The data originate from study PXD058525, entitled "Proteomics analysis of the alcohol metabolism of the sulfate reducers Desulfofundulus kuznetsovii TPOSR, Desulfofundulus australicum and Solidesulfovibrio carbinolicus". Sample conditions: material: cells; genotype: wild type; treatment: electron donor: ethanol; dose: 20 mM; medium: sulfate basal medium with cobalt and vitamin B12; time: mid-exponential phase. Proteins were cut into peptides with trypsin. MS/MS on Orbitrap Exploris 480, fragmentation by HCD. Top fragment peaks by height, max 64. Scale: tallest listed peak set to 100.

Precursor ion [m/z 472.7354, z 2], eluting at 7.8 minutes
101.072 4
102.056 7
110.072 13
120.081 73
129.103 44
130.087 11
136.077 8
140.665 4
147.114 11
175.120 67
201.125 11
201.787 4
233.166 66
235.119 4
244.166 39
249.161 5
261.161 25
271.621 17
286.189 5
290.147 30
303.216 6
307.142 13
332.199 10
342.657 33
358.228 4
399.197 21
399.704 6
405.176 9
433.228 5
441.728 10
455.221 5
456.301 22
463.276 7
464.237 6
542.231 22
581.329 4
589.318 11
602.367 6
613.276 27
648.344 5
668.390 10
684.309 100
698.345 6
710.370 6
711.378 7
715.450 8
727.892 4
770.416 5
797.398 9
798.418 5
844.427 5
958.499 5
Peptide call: FLAAHDDR
Posterior probability: 99%
Lower-ranked matches: none
Mods: none
Formula: C41H61N13O13
Bond coverage: 7 of 7
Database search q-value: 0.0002
Assignments: 684.309 -> y6; 120.081 -> Imm-F; 175.120 -> y1; 233.166 -> a2; 342.657 -> y6(2+); 290.147 -> y2; 613.276 -> y5; 261.161 -> b2; 542.231 -> y4; 399.197 -> y7(2+); 271.621 -> y4(2+); 110.072 -> Imm-H; 307.142 -> y5(2+); 332.199 -> b3; 405.176 -> y3; 797.398 -> y7